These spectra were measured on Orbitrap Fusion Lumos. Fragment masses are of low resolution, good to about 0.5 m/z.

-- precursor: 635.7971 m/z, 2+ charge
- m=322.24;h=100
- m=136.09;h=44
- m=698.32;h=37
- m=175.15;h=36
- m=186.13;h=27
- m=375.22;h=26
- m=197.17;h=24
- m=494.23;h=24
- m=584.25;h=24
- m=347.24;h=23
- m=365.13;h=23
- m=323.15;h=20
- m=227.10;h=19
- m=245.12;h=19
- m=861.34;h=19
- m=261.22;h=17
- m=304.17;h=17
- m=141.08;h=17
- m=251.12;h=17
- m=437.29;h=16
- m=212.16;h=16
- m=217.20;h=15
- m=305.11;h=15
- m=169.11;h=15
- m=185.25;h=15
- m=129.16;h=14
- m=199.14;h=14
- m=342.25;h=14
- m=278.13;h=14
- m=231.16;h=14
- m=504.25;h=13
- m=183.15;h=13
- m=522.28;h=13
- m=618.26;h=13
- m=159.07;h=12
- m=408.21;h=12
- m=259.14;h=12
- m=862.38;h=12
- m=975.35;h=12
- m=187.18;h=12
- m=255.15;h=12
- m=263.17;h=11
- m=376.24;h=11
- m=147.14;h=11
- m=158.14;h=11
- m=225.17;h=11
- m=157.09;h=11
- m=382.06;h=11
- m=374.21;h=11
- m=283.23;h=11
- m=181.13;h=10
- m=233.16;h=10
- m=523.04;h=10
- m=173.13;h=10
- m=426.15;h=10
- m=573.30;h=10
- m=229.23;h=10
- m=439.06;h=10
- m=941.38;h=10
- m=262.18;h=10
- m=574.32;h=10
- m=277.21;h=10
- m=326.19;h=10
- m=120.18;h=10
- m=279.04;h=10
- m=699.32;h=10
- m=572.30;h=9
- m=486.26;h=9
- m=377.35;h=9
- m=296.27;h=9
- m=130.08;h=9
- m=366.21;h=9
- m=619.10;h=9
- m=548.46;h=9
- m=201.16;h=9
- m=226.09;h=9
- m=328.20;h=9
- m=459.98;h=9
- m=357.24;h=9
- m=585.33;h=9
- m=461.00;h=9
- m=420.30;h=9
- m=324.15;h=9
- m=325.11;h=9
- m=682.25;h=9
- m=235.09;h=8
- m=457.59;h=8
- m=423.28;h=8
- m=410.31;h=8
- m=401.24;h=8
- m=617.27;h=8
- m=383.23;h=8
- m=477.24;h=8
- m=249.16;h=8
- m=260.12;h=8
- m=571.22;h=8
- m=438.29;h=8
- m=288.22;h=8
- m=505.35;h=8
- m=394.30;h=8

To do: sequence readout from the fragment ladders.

Taking the precursor at m/z 635.7971 with its charge of 2+, we get a neutral mass of 1269.580 Da.

y series, C-terminal end first, starting from the mass of water plus a proton (19.018):
y1 175.15: +156.13 = R
y2 322.24: +147.09 = F
y3 437.29: +115.05 = D
y4 584.25: +146.96 = F
y5 698.32: +114.07 = N
y6 861.34: +163.02 = Y
y7 975.35: +114.01 = N
Delta (MH+ - last y): 295.24 = an unresolved gap

b series, read from the N-terminus, starting from a proton (1.007):
b2 225.17: +224.16 = a gap that fits H + S (order open)
b3 296.27: +71.10 = A
b4 410.31: +114.04 = N
b5 573.30: +162.99 = Y

Reading, N- to C-terminus: <gap 224.16>ANYNFDFR (unresolved stretches are given as masses).

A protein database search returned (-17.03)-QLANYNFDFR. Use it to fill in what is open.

(-17.03)-QL accounts for the 224.16 gap (calc. 224.116).
Total: 1269.578 Da calculated, 1269.580 Da from the precursor.

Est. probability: 99%
Peak assignments: y2+ (322.24) | immonium Y (136.09) | y5+ (698.32) | y1+ (175.15) | a2+ (197.17) | y4+ (584.25) | y6+ (861.34) | y2-H2O+ (304.17) | y3+ (437.29) | b3-H2O+ (278.13) | y6+ isotope (862.38) | y7+ (975.35) | y1-NH3+ (158.14) | b2+ (225.17) | y1-H2O+ (157.09) | b5+ (573.30) | immonium F (120.18) | y5+ isotope (699.32) | b3+ (296.27) | y4+ isotope (585.33) | b4+ (410.31)